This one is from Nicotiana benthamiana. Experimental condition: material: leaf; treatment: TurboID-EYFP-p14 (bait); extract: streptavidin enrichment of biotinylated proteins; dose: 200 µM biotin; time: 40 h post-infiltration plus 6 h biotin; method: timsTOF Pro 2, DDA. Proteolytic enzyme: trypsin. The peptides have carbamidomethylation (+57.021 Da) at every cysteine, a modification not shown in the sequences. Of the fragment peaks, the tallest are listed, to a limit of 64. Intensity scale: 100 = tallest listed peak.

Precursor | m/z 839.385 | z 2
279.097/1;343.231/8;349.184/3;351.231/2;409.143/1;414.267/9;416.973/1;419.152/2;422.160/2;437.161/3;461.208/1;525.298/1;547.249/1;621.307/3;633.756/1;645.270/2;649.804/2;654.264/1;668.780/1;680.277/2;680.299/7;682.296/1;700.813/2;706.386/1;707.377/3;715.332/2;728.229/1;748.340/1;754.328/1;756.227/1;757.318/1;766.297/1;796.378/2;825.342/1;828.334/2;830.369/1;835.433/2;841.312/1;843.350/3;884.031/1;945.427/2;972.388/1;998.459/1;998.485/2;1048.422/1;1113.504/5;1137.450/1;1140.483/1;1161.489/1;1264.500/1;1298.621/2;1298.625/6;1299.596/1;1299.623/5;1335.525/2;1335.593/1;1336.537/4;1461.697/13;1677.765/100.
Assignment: SEYGKDYEYEAPVK
Chance of being right: 99%
Mods: none
Chemical formula: C76H108N16O27
Precursor neutral mass: 1676.755 Da
Residues the ladder does not order: S1-E2, Y9-E10, P12-K14
Fragment matches: y3 343.231 | YGK internal 349.184 | y4 414.267 | b4-H2O 419.152 | b4 437.161 | y5-H2O 525.298 | b5-H2O 547.249 | y10^2 621.307 | y11^2 649.804 | b6 680.299 | y6 706.386 | b13-H2O^2 757.318 | b7-H2O 825.342 | parent-H2O^2 830.369 | y7 835.433 | b7 843.350 | b8 972.388 | y8 998.485 | y9 1113.504 | b10 1264.500 | y11 1298.625 | y11+i 1299.623 | b11 1335.525 | y12 1461.697 | parent 1677.765